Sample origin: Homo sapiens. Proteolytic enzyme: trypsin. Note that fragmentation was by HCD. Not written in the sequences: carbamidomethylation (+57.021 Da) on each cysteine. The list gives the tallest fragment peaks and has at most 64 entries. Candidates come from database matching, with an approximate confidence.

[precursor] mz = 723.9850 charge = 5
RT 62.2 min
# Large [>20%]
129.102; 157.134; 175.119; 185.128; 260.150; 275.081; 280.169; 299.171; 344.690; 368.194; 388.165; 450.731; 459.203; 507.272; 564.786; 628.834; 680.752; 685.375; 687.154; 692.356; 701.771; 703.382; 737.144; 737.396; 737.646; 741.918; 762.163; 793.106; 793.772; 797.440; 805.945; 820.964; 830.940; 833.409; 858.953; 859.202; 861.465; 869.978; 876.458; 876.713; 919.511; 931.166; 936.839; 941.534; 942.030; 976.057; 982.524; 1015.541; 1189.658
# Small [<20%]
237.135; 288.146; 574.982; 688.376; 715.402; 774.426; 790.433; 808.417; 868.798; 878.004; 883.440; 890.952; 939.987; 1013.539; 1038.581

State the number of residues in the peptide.
Length: 32 residues.

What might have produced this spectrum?
IANCIVHSTDKGPNSALVQQLIKDLPDEVRER 0.99

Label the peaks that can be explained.
157.13 -> a2, 175.12 -> y1, 185.13 -> b2, 237.14 -> internal VH, 275.08 -> internal NC, 280.17 -> y4^2, 299.17 -> b3, 344.69 -> y5^2, 388.17 -> internal NCI, 450.73 -> y7^2, 459.20 -> b4, 507.27 -> y8^2, 564.79 -> y9^2, 628.83 -> y10^2, 685.38 -> y11^2, 688.38 -> y5, 741.92 -> y12^2, 793.11 -> y21^3, 797.44 -> y13-NH3^2, 805.95 -> y13^2, 808.42 -> b7, 833.41 -> b16^2, 861.47 -> y14-NH3^2, 869.98 -> y14^2, 919.51 -> y15^2, 936.84 -> y25^3, 976.06 -> y16^2, 982.52 -> y26^3, 1013.54 -> y8, 1015.54 -> y27^3

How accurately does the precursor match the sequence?
The m/z should be 723.9841 in theory, so the error is +1.3 ppm.